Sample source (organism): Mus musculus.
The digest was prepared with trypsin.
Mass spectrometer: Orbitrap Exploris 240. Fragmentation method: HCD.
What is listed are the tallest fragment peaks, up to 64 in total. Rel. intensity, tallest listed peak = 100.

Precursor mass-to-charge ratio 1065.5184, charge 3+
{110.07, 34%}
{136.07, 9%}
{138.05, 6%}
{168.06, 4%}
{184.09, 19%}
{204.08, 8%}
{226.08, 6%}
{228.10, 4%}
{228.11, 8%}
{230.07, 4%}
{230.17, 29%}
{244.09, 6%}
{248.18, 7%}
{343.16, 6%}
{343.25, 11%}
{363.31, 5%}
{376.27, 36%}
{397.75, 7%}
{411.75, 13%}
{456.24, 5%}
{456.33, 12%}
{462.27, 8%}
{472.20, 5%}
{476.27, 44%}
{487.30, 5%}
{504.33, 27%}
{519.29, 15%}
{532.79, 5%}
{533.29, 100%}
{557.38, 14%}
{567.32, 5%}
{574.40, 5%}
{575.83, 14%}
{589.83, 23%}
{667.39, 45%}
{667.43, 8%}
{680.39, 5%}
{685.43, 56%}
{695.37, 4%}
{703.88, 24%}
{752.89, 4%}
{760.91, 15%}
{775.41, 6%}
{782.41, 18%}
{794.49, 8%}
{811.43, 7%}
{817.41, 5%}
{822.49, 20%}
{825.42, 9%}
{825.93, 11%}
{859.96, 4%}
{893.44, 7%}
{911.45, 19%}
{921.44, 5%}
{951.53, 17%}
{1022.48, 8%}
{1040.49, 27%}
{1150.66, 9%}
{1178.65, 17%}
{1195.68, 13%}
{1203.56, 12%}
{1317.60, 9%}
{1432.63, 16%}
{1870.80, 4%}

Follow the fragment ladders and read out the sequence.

Given a precursor m/z of 1065.5184 and a charge of 3+, the neutral mass equals 3193.533 Da.

y series, read from the C-terminus, beginning at water plus a proton (19.018):
y1 376.27: +357.25 = K(+229.16)
y2 504.33: +128.06 = Q
y3 667.39: +163.06 = Y
y4 782.41: +115.02 = D
y5 911.45: +129.04 = E
y6 1040.49: +129.04 = E
y7 1203.56: +163.07 = Y
y8 1317.60: +114.04 = N
y9 1432.63: +115.03 = D
End of the y ladder to MH+: 1761.91 = an unassigned stretch

From a start of one proton (1.007), the b ions read from the N-terminal end:
b1 343.25: +342.24 = L/I with the terminal +229.16
b2 456.33: +113.08 = L/I
b3 557.38: +101.05 = T
b4 685.43: +128.05 = Q
b5 822.49: +137.06 = H
b6 951.53: +129.04 = E
b8 1178.65: +227.12 = possibly A + R, or L/I + N, or Q + V (order not shown)

The complement of y 1432.63 lies 584.27 from b 1178.65: an unassigned stretch

These singly charged ions give only part of the sequence: [TMT6plex]-LLTQHE[227.12 Da][584.27 Da]DNYEEDYQK[TMT6plex]. Mass does not tell L from I, so L stands for either.

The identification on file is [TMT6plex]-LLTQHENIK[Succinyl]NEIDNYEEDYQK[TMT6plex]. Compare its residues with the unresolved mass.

The gap of 227.12 is NI, calculated 227.127.
The gap of 584.27 is K[Succinyl]NEI, calculated 584.281.
The whole peptide comes to 3193.582 Da, against 3193.533 measured.

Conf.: highly likely, 90%
Peak annotations: 110.07 = imm. H, 136.07 = imm. Y, 226.08 = int. EN-H2O, 230.07 = int. DN, 230.17 = cleaved tag, 244.09 = int. EN, 343.16 = int. K[Succinyl]N, 343.25 = b1, 376.27 = y1, 411.75 = b5 2+, 456.24 = int. NIK[Succinyl], 456.33 = b2, 472.20 = int. K[Succinyl]NE, 476.27 = b6 2+, 487.30 = y2-NH3, 504.33 = y2, 533.29 = b7 2+, 557.38 = b3, 589.83 = b8 2+, 667.39 = y3, 667.43 = b4-H2O, 685.43 = b4, 695.37 = b9-NH3 2+, 703.88 = b9 2+, 760.91 = b10 2+, 782.41 = y4, 794.49 = a5, 822.49 = b5, 825.42 = b11 2+, 825.93 = b11 2+ M+1, 893.44 = y5-H2O, 911.45 = y5, 951.53 = b6, 1022.48 = y6-H2O, 1040.49 = y6, 1150.66 = a8, 1178.65 = b8, 1203.56 = y7, 1317.60 = y8, 1432.63 = y9